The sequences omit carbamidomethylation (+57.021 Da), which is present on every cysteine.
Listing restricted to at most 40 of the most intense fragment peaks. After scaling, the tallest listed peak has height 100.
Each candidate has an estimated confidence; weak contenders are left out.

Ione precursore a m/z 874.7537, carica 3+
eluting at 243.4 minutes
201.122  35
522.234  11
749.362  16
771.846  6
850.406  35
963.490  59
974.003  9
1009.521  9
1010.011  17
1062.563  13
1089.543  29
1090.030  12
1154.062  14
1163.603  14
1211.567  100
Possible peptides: {"TVDECAEQARADLTVITNLMESR": 0.99}
Error: -1.2 ppm; Intensity explained: 92%; From protein: Bifunctional uridylyltransferase/uridylyl-removing enzyme (glnD, Q88MI2); Taxon: Pseudomonas putida; Order taken from the database: T1-V2, E7-L13, N18-L19, M20-R23
Marked peaks: {"y4": 522.234, "y6": 749.362, "y7": 850.406, "y8": 963.490, "y9": 1062.563, "y10": 1163.603, "y17²⁺": 974.003, "y18²⁺": 1009.521, "y19²⁺": 1089.543, "y20²⁺": 1154.062, "y21²⁺": 1211.567, "b2": 201.122, "b14-H2O²⁺": 771.846}

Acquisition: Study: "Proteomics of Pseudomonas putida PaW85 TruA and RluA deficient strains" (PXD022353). The biological source of the sample is Pseudomonas putida KT2440. Experimental condition: strain: PaW85 (KT2440 isogenic); material: whole cells; genotype: truA deletion; medium: M9 glucose + casamino acids; time: mid-log phase. The enzyme used for digestion was trypsin. Acquisition instrument: LTQ Orbitrap XL.